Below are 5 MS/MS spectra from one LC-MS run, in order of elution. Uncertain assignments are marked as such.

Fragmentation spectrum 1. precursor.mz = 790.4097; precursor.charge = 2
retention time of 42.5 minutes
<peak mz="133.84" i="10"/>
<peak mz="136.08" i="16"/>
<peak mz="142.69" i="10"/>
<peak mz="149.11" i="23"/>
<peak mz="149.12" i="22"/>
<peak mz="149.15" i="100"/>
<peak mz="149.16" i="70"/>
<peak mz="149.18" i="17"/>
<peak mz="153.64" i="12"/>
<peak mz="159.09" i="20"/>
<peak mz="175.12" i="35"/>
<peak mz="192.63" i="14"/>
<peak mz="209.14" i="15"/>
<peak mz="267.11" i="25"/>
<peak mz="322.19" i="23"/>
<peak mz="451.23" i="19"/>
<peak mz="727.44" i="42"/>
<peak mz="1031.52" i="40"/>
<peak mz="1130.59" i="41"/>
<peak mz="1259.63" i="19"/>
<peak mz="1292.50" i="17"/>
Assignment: unassigned
Seems to contain ions of: AIHEVFEVGVTSHR (2+, m/z 790.91): y1 175.12, b3 322.19, b4 451.23, y9 1031.52, y10 1130.59, y11 1259.63

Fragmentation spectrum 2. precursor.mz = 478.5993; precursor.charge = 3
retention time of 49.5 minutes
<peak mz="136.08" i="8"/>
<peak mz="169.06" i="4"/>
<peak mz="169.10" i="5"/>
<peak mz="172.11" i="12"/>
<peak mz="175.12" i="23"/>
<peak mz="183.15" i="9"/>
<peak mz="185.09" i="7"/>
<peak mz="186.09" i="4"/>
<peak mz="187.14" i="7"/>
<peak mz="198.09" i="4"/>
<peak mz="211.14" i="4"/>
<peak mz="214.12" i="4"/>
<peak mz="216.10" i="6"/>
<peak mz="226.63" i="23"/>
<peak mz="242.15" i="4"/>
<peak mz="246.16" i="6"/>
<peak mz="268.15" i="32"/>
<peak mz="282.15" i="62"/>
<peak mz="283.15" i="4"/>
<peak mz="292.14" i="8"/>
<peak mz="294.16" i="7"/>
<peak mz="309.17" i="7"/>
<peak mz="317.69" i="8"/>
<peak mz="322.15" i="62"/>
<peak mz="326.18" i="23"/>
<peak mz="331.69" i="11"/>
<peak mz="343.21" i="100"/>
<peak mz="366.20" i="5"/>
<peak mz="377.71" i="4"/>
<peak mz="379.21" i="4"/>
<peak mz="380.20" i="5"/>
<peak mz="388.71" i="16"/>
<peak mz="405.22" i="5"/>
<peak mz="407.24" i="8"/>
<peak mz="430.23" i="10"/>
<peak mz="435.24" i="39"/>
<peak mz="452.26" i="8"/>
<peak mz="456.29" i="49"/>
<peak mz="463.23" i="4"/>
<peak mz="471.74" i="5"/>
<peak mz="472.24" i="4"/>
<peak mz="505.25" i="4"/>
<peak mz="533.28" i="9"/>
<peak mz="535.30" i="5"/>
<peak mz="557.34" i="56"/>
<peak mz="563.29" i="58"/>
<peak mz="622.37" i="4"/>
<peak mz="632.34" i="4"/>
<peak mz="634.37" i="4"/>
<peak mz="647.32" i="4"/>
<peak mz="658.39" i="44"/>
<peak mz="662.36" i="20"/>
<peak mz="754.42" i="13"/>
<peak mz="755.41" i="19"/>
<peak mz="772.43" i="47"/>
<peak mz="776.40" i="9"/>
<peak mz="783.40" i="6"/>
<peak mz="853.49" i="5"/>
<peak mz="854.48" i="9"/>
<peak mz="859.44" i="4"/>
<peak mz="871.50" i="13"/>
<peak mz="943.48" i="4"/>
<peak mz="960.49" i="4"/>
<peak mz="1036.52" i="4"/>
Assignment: unidentified

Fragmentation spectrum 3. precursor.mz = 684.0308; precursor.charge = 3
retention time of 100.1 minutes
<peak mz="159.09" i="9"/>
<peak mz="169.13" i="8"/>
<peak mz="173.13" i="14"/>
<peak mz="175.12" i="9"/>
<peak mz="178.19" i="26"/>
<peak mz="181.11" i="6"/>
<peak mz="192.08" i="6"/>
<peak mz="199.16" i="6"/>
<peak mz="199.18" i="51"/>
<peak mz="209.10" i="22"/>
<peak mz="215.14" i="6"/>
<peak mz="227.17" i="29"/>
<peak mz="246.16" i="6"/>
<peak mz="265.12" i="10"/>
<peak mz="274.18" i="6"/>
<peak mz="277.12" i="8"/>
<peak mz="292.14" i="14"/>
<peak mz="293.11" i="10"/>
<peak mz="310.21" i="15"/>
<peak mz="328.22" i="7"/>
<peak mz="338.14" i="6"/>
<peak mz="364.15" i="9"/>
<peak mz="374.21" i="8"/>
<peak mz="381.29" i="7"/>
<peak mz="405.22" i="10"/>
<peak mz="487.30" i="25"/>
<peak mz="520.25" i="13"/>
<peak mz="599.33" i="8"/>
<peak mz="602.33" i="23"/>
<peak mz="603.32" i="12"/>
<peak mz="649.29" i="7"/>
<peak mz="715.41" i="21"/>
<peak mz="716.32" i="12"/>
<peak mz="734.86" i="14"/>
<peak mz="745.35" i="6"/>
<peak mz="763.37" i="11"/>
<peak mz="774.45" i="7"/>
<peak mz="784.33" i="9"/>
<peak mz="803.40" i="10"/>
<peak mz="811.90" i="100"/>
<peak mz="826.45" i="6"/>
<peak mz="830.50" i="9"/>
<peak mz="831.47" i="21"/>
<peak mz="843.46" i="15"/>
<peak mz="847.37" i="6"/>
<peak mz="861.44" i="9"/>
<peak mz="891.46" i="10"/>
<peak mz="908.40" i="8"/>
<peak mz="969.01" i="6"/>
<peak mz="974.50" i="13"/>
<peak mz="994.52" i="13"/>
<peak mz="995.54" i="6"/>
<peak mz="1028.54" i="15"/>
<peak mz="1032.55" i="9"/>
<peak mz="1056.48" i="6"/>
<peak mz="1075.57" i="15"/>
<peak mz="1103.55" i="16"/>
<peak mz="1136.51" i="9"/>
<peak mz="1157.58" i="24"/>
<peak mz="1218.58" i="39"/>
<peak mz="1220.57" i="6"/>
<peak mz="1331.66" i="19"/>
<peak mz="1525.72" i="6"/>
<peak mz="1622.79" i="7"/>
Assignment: no reliable match
Seems to contain ions of: HEALMSDLSAYGSSIQALR (3+, m/z 683.67): y1 175.12, b3 338.14, y4 487.30, y7 774.45, b7 784.33, y8 831.47

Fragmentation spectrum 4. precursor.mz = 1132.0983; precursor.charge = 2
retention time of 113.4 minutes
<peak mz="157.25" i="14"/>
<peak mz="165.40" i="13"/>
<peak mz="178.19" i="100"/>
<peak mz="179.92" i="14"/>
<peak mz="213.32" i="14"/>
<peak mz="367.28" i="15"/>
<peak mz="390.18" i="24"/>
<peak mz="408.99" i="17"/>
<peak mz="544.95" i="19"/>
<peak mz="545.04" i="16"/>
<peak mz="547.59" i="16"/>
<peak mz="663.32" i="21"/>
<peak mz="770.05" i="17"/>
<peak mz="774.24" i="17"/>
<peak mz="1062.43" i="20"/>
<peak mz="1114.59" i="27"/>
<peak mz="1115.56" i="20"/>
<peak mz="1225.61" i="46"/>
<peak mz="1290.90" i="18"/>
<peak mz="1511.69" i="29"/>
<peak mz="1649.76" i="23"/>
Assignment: unassigned

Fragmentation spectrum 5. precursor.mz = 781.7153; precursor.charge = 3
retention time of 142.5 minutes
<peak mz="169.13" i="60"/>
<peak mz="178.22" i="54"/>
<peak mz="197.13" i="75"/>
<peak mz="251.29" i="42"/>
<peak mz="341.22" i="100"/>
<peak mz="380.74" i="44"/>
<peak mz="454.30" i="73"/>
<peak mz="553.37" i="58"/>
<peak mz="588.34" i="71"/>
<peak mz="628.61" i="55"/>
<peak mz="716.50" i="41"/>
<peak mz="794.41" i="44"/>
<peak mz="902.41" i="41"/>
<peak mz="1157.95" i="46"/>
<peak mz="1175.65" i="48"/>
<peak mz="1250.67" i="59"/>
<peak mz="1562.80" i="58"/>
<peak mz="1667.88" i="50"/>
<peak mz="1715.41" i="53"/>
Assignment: unassigned

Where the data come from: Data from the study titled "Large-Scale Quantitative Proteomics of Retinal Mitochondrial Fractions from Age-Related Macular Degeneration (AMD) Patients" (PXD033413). Sample source (organism): Homo sapiens. Sample conditions: material: retinal pigment epithelium, organelle-enriched fraction; clinical group: no AMD (Minnesota Grading System stage 1). Proteins were digested with trypsin. Mass spectrometer used: Orbitrap Fusion Lumos.